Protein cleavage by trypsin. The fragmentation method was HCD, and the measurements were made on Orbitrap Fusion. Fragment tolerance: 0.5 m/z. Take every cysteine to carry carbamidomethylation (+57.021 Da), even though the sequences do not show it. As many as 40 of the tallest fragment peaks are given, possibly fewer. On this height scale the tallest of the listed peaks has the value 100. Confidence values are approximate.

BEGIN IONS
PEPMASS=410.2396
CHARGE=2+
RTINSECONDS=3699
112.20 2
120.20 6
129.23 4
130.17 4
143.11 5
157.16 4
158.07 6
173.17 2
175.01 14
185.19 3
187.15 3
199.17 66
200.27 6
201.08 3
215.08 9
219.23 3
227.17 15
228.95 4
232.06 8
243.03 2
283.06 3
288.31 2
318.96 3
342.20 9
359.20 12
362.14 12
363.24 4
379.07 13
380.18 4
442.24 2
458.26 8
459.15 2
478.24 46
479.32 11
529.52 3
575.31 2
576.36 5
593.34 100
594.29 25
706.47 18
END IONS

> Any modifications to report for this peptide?
Nope.

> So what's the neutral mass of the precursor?
From (m/z − 1.00728) × 2 we get 818.465 Da.

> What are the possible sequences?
{"LLDVFGR": "99%"}

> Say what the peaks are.
175.01 (y1), 232.06 (y2), 379.07 (y3), 478.24 (y4), 593.34 (y5), 706.47 (y6), 227.17 (b2), 342.20 (b3), 157.16 (y1-H2O), 158.07 (y1-NH3), 215.08 (y2-NH3), 362.14 (y3-NH3), 575.31 (y5-H2O), 576.36 (y5-NH3), 199.17 (a2), 120.20 (imm(F)), 363.24 (y3-NH3+i), 380.18 (y3+i), 479.32 (y4+i), 594.29 (y5+i)

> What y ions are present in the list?
y1, y2, y3, y4, y5 and y6.

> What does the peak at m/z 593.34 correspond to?
Peak m/z 593.34 -> y5: the last 5 residues (DVFGR), charge 1+.